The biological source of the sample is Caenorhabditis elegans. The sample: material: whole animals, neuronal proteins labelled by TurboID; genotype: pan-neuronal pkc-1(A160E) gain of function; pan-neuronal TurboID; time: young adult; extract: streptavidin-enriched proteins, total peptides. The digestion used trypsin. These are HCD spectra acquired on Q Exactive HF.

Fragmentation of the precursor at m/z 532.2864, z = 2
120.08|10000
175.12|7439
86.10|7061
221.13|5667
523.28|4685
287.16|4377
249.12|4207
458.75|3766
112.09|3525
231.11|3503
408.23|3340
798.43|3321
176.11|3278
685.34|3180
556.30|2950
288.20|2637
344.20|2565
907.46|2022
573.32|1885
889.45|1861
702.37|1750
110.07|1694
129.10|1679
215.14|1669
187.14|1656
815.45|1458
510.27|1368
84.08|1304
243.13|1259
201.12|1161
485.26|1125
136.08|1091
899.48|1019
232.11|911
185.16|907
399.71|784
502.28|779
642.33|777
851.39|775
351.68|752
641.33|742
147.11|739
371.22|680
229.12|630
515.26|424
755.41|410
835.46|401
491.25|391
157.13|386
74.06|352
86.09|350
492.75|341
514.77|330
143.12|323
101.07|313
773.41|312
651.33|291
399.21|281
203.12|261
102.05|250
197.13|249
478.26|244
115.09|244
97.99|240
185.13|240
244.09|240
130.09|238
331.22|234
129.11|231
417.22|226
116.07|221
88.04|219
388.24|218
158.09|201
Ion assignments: 175.12 y1 +R, 331.22 y2 +R, 388.24 y3 +G, 502.28 y4 +N, 573.32 y5 +A, 287.16 y5^2, 702.37 y6 +E, 351.68 y6^2, 815.45 y7 +L, 408.23 y7^2, 458.75 y8^2 +T, 249.12 b2 +FT, 491.25 b4 +LE, 889.45 b8, 158.09 y1-17, 371.22 y3-17, 485.26 y4-17, 243.13 y4-17^2, 556.30 y5-17, 685.34 y6-17, 798.43 y7-17, 399.71 y7-17^2, 899.48 y8-17, 231.11 b2-18, 344.20 b3-18, 221.13 a2, 523.28 p-18^2, 187.14 int TL-28, 197.13 int TL-18, 215.14 int TL, 399.21 int ANGR, 74.06 immonium T, 86.10 immonium L/I, 102.05 immonium E, 112.09 immonium R-17, 120.08 immonium F, 129.11 immonium R
Putative IDs:
- FTLEANGRR [very strong, 99%]
Molecular formula: C45H74N16O14 | Calculated monoisotopic mass: 1062.5570 Da | Precursor mass error: +1.1 ppm | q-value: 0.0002 | Species: Caenorhabditis elegans | Neutral mass: 1062.558 Da | Order not shown by the fragments: none